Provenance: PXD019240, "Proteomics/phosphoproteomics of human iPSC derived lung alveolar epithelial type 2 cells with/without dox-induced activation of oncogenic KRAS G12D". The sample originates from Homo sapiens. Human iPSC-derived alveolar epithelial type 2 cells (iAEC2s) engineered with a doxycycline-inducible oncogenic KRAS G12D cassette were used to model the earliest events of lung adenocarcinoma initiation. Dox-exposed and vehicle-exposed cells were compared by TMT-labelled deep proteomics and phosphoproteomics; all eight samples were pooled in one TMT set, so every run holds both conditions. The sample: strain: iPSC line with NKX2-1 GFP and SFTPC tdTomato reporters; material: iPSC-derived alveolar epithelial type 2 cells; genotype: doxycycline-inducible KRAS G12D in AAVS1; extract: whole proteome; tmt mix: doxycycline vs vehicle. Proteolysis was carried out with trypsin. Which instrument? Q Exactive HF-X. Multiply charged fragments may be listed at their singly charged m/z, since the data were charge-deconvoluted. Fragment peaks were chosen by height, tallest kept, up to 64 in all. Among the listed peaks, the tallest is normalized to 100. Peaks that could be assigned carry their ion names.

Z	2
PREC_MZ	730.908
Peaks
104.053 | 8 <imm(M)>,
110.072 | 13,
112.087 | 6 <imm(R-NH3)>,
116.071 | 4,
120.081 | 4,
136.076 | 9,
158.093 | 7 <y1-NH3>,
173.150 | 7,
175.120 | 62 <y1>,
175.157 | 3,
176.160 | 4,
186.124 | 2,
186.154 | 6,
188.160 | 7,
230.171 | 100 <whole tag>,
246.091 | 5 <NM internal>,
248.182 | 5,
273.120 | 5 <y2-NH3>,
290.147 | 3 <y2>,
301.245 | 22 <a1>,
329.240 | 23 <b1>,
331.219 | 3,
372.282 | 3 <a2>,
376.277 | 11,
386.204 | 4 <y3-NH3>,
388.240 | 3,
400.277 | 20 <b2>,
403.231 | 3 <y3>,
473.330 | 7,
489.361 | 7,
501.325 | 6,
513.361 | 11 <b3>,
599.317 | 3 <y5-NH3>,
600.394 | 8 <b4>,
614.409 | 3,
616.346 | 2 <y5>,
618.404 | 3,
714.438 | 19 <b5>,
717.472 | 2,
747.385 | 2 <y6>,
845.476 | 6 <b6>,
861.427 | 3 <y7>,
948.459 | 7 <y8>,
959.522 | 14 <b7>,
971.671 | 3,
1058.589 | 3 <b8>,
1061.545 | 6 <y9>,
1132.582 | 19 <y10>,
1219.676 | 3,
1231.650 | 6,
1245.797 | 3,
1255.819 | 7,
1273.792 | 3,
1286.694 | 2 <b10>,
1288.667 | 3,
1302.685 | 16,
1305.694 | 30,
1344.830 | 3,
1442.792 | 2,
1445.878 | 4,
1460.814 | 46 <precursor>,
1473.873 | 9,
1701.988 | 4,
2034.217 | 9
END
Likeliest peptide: [+229.1629]-VALSNMNVIDR
Confidence in the match: 99%
Mods: a TMT 6/10/11-plex tag on the N-terminus
Molecular formula: C59[13C]4H110N17[15N]O19S
Theoretical neutral mass: 1459.8020 Da
Bonds covered: 10 of 10
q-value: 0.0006
Neutral mass: 1459.801 Da
Order not fixed by the main ion series: none